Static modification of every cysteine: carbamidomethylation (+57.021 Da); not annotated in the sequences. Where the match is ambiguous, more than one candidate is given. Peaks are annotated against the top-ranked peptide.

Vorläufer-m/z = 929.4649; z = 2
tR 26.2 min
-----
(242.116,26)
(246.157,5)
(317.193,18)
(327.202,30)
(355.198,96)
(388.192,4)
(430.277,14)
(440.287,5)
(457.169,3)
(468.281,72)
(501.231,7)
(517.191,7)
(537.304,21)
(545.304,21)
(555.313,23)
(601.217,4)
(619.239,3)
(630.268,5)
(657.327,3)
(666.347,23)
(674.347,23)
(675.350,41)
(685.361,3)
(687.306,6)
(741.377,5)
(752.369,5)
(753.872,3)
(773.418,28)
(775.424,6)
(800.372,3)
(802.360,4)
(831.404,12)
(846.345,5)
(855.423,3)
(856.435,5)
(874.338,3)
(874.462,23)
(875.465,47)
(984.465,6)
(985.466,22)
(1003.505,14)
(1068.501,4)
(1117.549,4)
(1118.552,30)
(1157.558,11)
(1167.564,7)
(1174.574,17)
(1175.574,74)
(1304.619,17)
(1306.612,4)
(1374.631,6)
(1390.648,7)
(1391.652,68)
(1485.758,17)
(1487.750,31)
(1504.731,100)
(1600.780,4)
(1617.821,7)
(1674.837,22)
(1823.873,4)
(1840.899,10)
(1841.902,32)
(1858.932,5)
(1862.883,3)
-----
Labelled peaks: 246.157 = y2 +AR, 317.193 = y3 +A, 430.277 = y4 +I, 545.304 = y5 +D, 674.347 = y6 +E, 773.418 = y7 +V, 874.462 = y8 +T, 1003.505 = y9 +E, 1117.549 = y10 +N, 1174.574 = y11 +G, 1390.648 = y13 +SE, 752.369 = y14^2+ +I, 242.116 = b3 +[Formyl]-GVG, 355.198 = b4 +I, 468.281 = b5 +I, 555.313 = b6 +S, 741.377 = b8 +EG, 855.423 = b9 +N, 984.465 = b10 +E, 657.327 = y6-17, 687.306 = y13-17^2+, 537.304 = b6-18, 666.347 = b7-18, 1167.564 = b12-17, 327.202 = a4, 440.287 = a5
Candidates: {"[Formyl]-GVGIISEGNETVEDIAAR": "90%"}
Formula: C77H128N22O31
Error: +2.0 ppm
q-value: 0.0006
Neutral mass: 1856.915 Da

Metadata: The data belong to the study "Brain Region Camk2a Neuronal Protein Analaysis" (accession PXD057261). The sample was prepared from Mus musculus. Recorded for this sample: extract: BONCAT-labelled protein enrichment (DBCO beads). Digestion of the proteins employed trypsin. Instrument = timsTOF Pro.